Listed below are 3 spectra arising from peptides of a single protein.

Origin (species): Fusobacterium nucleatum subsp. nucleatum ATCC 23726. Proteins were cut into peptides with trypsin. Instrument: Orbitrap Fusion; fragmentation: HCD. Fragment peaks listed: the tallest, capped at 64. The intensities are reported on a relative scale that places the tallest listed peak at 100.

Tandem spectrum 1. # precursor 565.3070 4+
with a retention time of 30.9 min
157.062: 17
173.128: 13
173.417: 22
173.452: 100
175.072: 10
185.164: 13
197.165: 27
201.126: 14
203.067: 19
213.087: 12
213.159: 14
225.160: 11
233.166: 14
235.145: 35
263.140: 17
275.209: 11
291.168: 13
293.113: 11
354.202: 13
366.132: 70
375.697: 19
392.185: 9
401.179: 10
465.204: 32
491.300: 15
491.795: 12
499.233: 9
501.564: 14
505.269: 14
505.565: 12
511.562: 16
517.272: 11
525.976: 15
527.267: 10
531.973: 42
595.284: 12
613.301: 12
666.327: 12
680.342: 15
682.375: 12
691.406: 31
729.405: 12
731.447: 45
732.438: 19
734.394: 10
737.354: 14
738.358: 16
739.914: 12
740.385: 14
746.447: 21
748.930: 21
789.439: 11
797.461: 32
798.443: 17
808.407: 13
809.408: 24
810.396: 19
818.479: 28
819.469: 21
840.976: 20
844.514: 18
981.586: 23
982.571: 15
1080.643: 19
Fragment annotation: 175.072 (a2+); 203.067 (b2+); 275.209 (y2+); 366.132 (b3+); 465.204 (b4+); 491.300 (y9++); 531.973 (y15+++); 691.406 (y13++); 731.447 (y7+); 739.914 (y14-H2O++); 748.930 (y14++); 797.461 (y15++); 840.976 (y16++); 844.514 (y8+); 981.586 (y9+); 1080.643 (y10+)
Candidate peptides:
  SDYVISPDTSIVHIASALNKK (99%)

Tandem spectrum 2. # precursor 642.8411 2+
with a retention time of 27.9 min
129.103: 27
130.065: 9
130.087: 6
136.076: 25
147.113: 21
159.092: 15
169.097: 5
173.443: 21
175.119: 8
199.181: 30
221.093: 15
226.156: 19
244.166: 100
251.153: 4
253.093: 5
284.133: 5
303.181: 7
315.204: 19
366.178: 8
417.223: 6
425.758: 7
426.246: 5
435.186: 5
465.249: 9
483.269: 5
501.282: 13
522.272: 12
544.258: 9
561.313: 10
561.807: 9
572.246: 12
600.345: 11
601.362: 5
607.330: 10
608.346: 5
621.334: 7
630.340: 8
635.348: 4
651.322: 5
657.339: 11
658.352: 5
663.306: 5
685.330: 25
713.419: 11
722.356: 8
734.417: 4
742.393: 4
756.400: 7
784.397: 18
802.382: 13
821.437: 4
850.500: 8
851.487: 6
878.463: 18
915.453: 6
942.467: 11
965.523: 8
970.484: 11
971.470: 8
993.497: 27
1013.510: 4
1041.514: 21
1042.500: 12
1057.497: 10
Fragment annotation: 129.103 (y1-H2O+); 130.087 (y1-NH3+); 136.076 (immonium Y); 147.113 (y1+); 159.092 (immonium W); 169.097 (AP internal); 221.093 (b2+); 226.156 (y2-H2O+); 244.166 (y2+); 251.153 (HL internal); 253.093 (DH internal); 315.204 (y3+); 366.178 (DHL internal); 425.758 (y7++); 435.186 (b4+); 465.249 (VDHL internal); 483.269 (y8++); 501.282 (y4+); 561.313 (y10++); 572.246 (b5+); 600.345 (y5+); 657.339 (a6+); 685.330 (b6+); 784.397 (b7+); 850.500 (y7+); 965.523 (y8+); 970.484 (b8+); 1041.514 (b9+)
Candidate peptides:
  YGVDHLVWAPK (99%)

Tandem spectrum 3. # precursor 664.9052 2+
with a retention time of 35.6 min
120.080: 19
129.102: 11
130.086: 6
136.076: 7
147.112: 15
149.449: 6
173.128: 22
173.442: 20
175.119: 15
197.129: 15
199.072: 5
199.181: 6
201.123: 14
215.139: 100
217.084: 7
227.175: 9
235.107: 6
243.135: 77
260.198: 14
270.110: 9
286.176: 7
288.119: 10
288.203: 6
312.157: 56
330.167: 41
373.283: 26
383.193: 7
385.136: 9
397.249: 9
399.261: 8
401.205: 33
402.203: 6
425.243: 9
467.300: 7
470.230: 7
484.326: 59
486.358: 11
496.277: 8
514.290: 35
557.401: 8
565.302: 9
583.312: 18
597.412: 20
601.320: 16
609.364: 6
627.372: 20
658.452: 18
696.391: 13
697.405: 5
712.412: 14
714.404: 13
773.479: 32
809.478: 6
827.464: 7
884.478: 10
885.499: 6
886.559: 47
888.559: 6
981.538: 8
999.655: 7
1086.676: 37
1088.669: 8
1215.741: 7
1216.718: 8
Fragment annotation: 129.102 (y1-H2O+); 130.086 (y1-NH3+); 147.112 (y1+); 173.128 (SI-CO internal); 199.072 (ES-H2O internal); 199.181 (IL-CO internal); 201.123 (SI internal); 215.139 (a2+); 217.084 (ES internal); 227.175 (IL internal); 243.135 (b2+); 260.198 (y2+); 270.110 (DTA-H2O internal); 286.176 (TAI internal); 288.119 (DTA internal); 312.157 (b3-H2O+); 330.167 (b3+); 373.283 (y3+); 399.261 (TAIL internal); 401.205 (LDTA internal); 425.243 (b4-H2O+); 486.358 (y4+); 557.401 (y5+); 658.452 (y6+); 773.479 (y7+); 886.559 (y8+); 999.655 (y9+); 1086.676 (y10+); 1215.741 (y11+)
Candidate peptides:
  IESILDTAILIK (99%)

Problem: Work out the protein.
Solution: Heptosyltransferase (HMPREF0397_0426, D5RB41).

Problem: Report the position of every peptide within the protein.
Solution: IESILDTAILIK (283-294), SDYVISPDTSIVHIASALNKK (296-316), YGVDHLVWAPK (328-338).

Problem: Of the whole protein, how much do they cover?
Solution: The protein has 379 residues and they cover 44 of them (12%).